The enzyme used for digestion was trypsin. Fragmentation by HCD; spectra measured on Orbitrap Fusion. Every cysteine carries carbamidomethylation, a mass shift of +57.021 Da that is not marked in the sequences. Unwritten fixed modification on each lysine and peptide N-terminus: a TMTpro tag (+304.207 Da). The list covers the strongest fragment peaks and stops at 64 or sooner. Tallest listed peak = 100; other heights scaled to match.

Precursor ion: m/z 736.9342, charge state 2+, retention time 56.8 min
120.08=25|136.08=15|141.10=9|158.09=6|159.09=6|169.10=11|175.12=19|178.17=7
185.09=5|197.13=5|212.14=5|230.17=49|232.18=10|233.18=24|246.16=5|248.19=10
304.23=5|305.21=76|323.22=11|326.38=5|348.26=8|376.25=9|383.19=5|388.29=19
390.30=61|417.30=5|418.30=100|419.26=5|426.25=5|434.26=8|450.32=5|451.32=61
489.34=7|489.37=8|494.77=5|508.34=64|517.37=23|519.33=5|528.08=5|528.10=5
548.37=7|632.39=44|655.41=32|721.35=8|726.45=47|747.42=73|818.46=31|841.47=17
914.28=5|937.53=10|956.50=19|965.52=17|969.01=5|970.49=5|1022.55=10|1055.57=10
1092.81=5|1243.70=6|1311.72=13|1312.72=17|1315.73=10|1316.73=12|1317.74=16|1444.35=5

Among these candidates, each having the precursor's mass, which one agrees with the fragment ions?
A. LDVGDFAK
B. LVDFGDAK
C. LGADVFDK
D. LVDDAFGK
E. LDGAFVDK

(D)
The matched b and y ions number 6 for A, 8 for B, 4 for C, 14 for D and 4 for E.

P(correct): 99%
Peak identities: 451.32 is y1 | 508.34 is y2 | 655.41 is y3 | 726.45 is y4 | 841.47 is y5 | 956.50 is y6 | 1055.57 is y7 | 418.30 is b1 | 517.37 is b2 | 632.39 is b3 | 747.42 is b4 | 818.46 is b5 | 965.52 is b6 | 1022.55 is b7 | 390.30 is a1 | 489.37 is a2 | 937.53 is a6 | 120.08 is immonium F | 305.21 is cleaved tag